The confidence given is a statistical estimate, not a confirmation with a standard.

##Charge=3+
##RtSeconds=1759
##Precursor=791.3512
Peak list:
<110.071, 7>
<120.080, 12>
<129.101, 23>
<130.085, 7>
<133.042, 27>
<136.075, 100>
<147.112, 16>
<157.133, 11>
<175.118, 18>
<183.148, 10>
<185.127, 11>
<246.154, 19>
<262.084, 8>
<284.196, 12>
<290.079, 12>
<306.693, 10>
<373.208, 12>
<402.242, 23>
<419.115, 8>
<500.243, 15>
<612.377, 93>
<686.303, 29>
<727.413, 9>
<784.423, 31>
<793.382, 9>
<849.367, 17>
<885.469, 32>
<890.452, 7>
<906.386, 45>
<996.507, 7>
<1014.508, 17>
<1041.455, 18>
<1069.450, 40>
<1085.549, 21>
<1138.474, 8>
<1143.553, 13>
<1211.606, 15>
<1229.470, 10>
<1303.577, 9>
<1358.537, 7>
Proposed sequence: RIDDGEYGYC[Carbamidomethyl]EETGDPIGVAR - 0.99
Modified residues: carbamidomethylation on C10
Calculated mass: 2371.0387 Da
Precursor mass error: -2.9 ppm
Bond coverage: 14 of 20
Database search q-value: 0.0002
Fragment assignments: y1 (175.12) | y2 (246.15) | y4 (402.24) | y6 (612.38) | y6^2 (306.69) | y7 (727.41) | y8 (784.42) | y9 (885.47) | y10 (1014.51) | y11 (1143.55) | y12 (1303.58) | b4 (500.24) | b6 (686.30) | b7 (849.37) | b8 (906.39) | b9 (1069.45) | b10 (1229.47) | b11 (1358.54) | y10-H2O (996.51) | a9 (1041.46) | internal-C[Carbamidomethyl]E-CO (262.08) | internal-C[Carbamidomethyl]E (290.08) | imm(C(cam)) (133.04) | imm(Y) (136.08)

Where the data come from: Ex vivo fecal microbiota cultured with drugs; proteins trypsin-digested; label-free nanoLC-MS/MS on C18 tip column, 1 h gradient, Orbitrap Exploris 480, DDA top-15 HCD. The sample: organism: human gut metagenome; material: feces (ex vivo cultured gut microbiota). Proteins were digested with trypsin. Instrument used: Orbitrap Exploris 480. Fragmentation used: HCD.